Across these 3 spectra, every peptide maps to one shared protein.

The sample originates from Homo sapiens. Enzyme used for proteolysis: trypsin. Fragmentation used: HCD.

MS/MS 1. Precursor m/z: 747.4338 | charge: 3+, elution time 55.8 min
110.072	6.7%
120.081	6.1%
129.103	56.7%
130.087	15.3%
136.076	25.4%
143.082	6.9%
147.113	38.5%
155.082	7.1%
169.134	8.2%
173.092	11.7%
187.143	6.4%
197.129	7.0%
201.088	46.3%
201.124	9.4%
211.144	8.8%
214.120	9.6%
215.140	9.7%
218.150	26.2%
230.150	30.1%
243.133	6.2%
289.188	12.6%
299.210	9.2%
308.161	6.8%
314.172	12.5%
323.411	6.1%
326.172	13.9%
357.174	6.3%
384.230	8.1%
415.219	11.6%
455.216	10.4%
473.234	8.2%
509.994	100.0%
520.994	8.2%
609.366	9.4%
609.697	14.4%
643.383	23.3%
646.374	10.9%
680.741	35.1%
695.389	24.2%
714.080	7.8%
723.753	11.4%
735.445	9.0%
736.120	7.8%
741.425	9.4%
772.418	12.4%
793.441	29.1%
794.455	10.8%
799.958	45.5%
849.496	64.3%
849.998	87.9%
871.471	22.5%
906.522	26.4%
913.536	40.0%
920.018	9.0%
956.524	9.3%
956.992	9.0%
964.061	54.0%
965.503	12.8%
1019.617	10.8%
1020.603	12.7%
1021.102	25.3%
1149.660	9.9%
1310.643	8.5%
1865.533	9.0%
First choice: AELTKVEEEIVTLRQVLAAK
Confidence in the match: near certain
Fragment ions:
- y1-H2O, 129.10
- y1-NH3, 130.09
- y1, 147.11
- a2, 173.09
- b2, 201.09
- y2-NH3, 201.12
- y2, 218.15
- y3, 289.19
- b3, 314.17
- b4, 415.22
- y18³⁺, 680.74
- y19³⁺, 723.75
- y13²⁺, 735.45
- p-H2O³⁺, 741.43
- y14²⁺, 799.96
- y15²⁺, 849.50
- y15²⁺ M+1, 850.00
- y16²⁺, 913.54
- b16²⁺, 920.02
- y17²⁺, 964.06
- y18²⁺, 1020.60
- y18²⁺ M+1, 1021.10

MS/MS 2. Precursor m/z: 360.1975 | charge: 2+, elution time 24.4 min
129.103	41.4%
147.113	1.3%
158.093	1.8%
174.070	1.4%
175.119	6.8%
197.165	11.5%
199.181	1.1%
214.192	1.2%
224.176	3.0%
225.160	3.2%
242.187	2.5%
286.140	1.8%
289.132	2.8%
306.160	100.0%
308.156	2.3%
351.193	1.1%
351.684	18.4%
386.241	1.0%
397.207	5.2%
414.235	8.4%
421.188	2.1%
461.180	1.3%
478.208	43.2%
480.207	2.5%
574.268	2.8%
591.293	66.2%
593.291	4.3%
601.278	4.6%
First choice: KLGDMR
Confidence in the match: near certain
Fragment ions:
- y1-NH3, 158.09
- y1, 175.12
- a2, 214.19
- b2-H2O, 224.18
- b2-NH3, 225.16
- b2, 242.19
- LGD internal, 286.14
- y2-NH3, 289.13
- y2, 306.16
- p-H2O²⁺, 351.19
- p-NH3²⁺, 351.68
- a4, 386.24
- b4-NH3, 397.21
- b4, 414.24
- y3, 421.19
- y4-NH3, 461.18
- y4, 478.21
- y5-NH3, 574.27
- y5, 591.29

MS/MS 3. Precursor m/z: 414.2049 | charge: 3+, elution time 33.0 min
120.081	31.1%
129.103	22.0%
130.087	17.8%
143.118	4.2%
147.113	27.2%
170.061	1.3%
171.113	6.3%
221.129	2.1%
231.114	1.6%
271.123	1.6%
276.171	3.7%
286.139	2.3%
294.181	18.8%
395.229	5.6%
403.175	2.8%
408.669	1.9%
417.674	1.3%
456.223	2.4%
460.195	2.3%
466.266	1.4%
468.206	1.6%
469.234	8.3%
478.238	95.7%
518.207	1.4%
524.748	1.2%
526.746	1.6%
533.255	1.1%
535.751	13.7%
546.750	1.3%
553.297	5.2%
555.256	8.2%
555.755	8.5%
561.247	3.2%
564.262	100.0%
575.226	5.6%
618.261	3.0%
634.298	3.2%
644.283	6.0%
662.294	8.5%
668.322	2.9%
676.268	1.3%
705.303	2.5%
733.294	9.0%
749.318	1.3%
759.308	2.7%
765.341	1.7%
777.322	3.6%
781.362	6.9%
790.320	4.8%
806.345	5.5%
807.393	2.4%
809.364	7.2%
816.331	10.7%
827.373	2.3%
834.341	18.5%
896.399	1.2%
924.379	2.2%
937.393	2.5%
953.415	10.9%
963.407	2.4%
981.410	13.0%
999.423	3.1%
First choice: LGDMRN(deam)SATFK
Confidence in the match: near certain
Fragment ions:
- F immonium, 120.08
- y1-H2O, 129.10
- y1-NH3, 130.09
- a2, 143.12
- y1, 147.11
- b2, 171.11
- y2-H2O, 276.17
- b3, 286.14
- y2, 294.18
- y3, 395.23
- DMR internal, 403.18
- GDMR internal, 460.20
- y4, 466.27
- y8-H2O²⁺, 469.23
- y8²⁺, 478.24
- DMRN(deam) internal, 518.21
- y9-H2O²⁺, 526.75
- y9²⁺, 535.75
- y5, 553.30
- y10-H2O²⁺, 555.26
- y10-H2O²⁺ M+1, 555.76
- y10²⁺, 564.26
- y6, 668.32
- y7-NH3, 807.39

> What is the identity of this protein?
Tumor protein D54 (TPD52L2, O43399).

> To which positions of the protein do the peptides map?
AELTKVEEEIVTLRQVLAAK (51-70), KLGDMR (154-159), LGDMRNSATFK (155-165).

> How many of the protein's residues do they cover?
16% (32 of 206 residues).